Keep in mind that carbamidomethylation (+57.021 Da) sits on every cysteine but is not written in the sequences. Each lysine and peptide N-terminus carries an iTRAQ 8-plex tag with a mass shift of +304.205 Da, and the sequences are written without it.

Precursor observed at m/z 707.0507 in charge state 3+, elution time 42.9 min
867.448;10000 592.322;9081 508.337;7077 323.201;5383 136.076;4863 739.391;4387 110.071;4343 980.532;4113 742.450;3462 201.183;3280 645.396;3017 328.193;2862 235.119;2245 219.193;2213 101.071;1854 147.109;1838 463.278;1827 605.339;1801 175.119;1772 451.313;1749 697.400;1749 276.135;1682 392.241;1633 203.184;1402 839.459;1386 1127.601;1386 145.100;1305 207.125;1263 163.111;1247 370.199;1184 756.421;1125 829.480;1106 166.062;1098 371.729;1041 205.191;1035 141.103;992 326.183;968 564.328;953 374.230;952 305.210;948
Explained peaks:
451.31,y1 +K
508.34,y2 +G
645.40,y3 +H
323.20,y3(2+)
742.45,y4 +P
371.73,y4(2+)
829.48,y5 +S
392.24,b1 +S
463.28,b2 +A
592.32,b3 +E
739.39,b4 +F
867.45,b5 +Q
980.53,b6 +L
1127.60,b7 +F
564.33,a3
207.13,internal PH-CO
235.12,internal PH
276.14,internal FQ
101.07,imm. Q
110.07,imm. H
136.08,imm. Y
305.21,tag ion
Candidates:
- SAEFQLFYSPHGK (confidence 0.99)
Molecular formula: C85[13C]14H147N23[15N]2O26
Error: -2.7 ppm
Share of listed intensity explained: 72%
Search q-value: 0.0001

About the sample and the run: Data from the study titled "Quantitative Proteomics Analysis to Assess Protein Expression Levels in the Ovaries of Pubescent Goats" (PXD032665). Organism(s): Capra hircus. The proteins had been digested by trypsin. Tandem mass spectra were obtained on Q Exactive HF.